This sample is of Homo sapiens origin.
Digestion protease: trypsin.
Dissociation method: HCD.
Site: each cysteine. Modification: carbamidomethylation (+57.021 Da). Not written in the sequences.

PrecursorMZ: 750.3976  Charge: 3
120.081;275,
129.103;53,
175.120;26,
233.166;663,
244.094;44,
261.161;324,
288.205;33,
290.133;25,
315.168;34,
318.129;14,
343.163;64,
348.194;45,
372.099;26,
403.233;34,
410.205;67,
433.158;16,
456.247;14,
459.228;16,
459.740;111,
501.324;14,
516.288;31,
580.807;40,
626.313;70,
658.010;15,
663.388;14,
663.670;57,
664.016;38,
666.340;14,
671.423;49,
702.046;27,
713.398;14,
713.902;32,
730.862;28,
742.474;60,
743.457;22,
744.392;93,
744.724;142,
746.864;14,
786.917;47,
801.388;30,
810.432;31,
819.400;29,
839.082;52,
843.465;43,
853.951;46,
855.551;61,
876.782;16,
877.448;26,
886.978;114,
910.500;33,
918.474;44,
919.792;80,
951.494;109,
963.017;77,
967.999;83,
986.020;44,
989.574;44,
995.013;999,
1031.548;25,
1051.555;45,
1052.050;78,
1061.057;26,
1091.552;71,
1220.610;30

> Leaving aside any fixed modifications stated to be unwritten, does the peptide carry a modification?
Yes. What should be reported: oxidation on M7.

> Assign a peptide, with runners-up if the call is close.
FLSESLM(+15.99)WHISSQVAELKK
Probability: 0.99
Alternatives: none close

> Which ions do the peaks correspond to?
995.013 y17 2+
233.166 a2
261.161 b2
120.081 immonium F
744.724 prec-NH3 3+
886.978 y15 2+
951.494 y16 2+
744.392 prec-H2O 3+
1052.050 y18 2+ isotope
963.017 y17-CH4SO 2+
129.103 y1-H2O
786.917 y13 2+
1051.555 y18 2+
348.194 b3
989.574 y9
843.465 y14 2+
315.168 internal-SQV
459.228 b4-H2O
713.398 y12 2+

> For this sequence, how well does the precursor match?
The calculated m/z is 750.3927, so the error is +6.6 ppm.

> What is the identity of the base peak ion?
The ion observed at m/z 995.013 is y17 2+. It represents the last 17 residues (SESLMWHISSQVAELKK), charge 2+.

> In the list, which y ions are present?
y9, y12, y13, y14, y15, y16, y17 and y18.